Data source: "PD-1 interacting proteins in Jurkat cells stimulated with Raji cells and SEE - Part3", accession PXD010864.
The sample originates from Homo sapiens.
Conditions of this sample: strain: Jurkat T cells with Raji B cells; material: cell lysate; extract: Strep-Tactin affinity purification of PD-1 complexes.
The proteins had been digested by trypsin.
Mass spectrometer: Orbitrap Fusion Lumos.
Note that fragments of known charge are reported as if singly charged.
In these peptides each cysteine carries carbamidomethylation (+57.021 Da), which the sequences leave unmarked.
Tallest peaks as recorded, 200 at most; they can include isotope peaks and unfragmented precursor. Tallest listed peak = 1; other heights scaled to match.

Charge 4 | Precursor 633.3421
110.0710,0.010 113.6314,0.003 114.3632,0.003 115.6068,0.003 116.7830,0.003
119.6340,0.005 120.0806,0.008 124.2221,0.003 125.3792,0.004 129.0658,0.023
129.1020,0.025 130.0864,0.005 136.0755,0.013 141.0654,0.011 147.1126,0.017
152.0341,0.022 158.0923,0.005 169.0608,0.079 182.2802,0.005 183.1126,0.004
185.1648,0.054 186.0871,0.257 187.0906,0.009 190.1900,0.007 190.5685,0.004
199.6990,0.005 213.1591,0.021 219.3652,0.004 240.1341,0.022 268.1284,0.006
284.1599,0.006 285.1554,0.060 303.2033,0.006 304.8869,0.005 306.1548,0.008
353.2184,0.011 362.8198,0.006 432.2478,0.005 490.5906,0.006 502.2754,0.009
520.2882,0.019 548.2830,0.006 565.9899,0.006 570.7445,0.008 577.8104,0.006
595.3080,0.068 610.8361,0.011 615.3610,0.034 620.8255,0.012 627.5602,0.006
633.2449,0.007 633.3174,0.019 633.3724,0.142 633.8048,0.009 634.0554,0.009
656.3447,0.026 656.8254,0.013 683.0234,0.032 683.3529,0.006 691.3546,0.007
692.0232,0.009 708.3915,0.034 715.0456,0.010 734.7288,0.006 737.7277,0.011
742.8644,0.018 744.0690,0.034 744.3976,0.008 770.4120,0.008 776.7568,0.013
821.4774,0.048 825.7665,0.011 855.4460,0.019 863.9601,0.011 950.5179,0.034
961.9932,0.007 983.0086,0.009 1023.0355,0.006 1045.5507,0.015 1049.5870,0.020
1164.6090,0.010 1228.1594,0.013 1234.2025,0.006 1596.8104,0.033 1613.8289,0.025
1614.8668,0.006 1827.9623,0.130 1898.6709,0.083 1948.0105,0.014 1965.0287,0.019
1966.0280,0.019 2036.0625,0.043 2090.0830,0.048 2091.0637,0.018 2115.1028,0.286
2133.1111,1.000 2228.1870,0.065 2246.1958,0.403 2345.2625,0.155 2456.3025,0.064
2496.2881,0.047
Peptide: GQVLPAHTLLNTVDVELIYEGVK, carrying a sodium ion in place of a proton (+21.982 Da) at an undetermined site 0.90
Protein: Acetyl-CoA carboxylase 1 (ACACA, Q13085)
Position in protein: 658-680
Fragment matches: 110.0710 (H immonium); 129.1020 (y1-H2O); 130.0864 (y1-NH3); 136.0755 (Y immonium); 147.1126 (y1); 158.0923 (a2); 169.0608 (b2-NH3); 185.1648 (int VL-CO); 186.0871 (b2); 187.0906 (b2 isotope); 213.1591 (int VL); 268.1284 (b3-NH3); 285.1554 (b3); 303.2033 (y3); 306.1548 (int PAH); 432.2478 (y4); 520.2882 (int PAHTL); 595.3080 (y5); 633.3724 (int PAHTLL); 708.3915 (y6); 821.4774 (y7); 855.4460 (b16++); 863.9601 (y15++); 950.5179 (y8); 983.0086 (y17++); 1049.5870 (y9); 1228.1594 (y22-H2O++); 1596.8104 (y14-NH3); 1613.8289 (y14); 1827.9623 (y16); 1948.0105 (y17-NH3); 1965.0287 (y17); 1966.0280 (y17 isotope); 2036.0625 (y18); 2115.1028 (y19-H2O); 2133.1111 (y19); 2246.1958 (y20); 2345.2625 (y21); 2456.3025 (y22-NH3)